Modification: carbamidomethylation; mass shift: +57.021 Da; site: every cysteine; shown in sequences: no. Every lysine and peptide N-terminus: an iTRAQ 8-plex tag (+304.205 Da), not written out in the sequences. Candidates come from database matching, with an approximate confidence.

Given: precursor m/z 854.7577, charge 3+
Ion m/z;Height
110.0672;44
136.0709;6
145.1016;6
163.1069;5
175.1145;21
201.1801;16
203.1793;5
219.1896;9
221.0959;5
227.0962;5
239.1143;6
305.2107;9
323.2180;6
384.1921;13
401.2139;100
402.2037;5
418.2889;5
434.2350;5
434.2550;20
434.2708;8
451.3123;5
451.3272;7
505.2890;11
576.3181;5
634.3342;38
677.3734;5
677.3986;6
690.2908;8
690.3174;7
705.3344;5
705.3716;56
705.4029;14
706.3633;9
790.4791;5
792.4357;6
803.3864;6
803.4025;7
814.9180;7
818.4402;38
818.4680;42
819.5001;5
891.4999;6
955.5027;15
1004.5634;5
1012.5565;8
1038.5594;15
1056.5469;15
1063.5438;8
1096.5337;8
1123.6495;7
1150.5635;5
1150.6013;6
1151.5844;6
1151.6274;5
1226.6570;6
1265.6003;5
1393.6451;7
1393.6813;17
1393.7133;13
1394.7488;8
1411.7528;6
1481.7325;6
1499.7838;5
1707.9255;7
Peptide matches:
- EAEAIHTLGADSFLLSSDPER 99%
PTMs: only the fixed ones
Chemical formula: C104[13C]7H176N29[15N]O39
Monoisotopic mass: 2561.2916 Da
Precursor error: -15.7 ppm
Bonds covered: 15 of 20
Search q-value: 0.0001
Protein match: Enoyl reductase (ER) domain-containing protein (Ahy_B03g063593, A0A444ZXU4)
Protein's organism: Arachis hypogaea
Residues whose order the peaks leave open: F13-L14, S16-D18, P19-R21
Explained peaks: 401.21: y3; 705.37: b4; 818.47: b5; 634.33: b3; 434.26: b1; 1038.56: b7-H2O; 1056.55: b7; 955.50: b6; 384.19: y3-NH3; 505.29: b2; 305.21: tag ion; 1394.75: b11-H2O; 1063.54: y9; 690.32: y6; 1393.65: y13; 814.92: b13-H2O 2+; 1226.66: b9; 1481.73: b12-H2O; 239.11: int(HT); 803.39: y7; 1499.78: b12; 1265.60: y11; 402.20: y7 2+; 677.37: a4; 1150.56: y10; 1151.63: b8-H2O; 576.32: b8-H2O 2+

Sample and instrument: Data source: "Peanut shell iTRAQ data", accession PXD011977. The origin of the sample is Arachis hypogaea. Conditions of this sample: run type: fraction series; material: shell; extract: high-pH reversed-phase peptide fraction; itraq channels: mixed treatment conditions. Protease: trypsin. Measured on TripleTOF 5600.